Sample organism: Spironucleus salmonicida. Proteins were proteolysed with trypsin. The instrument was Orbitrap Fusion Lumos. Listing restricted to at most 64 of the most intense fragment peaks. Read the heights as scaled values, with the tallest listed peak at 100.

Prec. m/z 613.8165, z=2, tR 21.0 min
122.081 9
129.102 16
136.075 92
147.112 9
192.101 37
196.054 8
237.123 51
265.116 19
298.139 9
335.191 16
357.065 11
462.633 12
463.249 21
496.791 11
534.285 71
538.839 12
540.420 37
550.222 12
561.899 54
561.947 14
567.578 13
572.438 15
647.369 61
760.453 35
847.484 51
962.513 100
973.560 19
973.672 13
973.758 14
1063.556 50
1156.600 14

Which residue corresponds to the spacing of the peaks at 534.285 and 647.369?
A difference of 113.084 is observed; it matches leucine or isoleucine (L/I), residue mass 113.084.

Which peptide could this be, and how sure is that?
#1 YTDSLIAQSTK, 99%

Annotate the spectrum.
m/z 129.10: y1-H2O
m/z 136.08: immonium Y
m/z 147.11: y1
m/z 237.12: a2
m/z 265.12: b2
m/z 335.19: y3
m/z 463.25: y4
m/z 534.29: y5
m/z 647.37: y6
m/z 760.45: y7
m/z 847.48: y8
m/z 962.51: y9
m/z 1063.56: y10